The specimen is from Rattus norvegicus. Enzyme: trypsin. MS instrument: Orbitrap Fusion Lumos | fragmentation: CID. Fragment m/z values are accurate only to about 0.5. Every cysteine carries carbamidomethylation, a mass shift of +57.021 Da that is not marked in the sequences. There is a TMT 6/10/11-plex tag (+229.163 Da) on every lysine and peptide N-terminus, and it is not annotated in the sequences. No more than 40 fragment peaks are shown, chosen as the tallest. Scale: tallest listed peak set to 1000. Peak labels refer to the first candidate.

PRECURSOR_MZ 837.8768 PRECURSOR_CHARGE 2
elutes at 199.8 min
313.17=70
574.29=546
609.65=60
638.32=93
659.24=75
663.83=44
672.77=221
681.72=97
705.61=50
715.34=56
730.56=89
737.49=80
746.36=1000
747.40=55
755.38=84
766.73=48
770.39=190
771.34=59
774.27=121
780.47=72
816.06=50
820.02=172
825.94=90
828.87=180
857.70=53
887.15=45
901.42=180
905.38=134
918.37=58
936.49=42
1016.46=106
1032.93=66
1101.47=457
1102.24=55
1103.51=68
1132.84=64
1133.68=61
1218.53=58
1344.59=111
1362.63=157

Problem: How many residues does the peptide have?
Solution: It has 13 residues.

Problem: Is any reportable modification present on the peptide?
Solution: No, nothing to report.

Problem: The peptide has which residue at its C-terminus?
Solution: Phenylalanine, F.

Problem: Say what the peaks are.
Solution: [(313.17, "y2+"), (659.24, "y6+"), (774.27, "y7+"), (905.38, "y8+"), (1101.47, "y10+"), (574.29, "b3+"), (770.39, "b5+"), (901.42, "b6+"), (1016.46, "b7+"), (1103.51, "b8+"), (1218.53, "b9+"), (1362.63, "b11+"), (1344.59, "b11-H2O+"), (828.87, "prec-H2O++"), (771.34, "b5+ isotope")]

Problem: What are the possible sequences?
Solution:
  NTEPVMDSDGSFF [0.99]

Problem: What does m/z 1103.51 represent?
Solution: The m/z 1103.51 peak is b8+, meaning the first 8 residues (NTEPVMDS), charge 1+.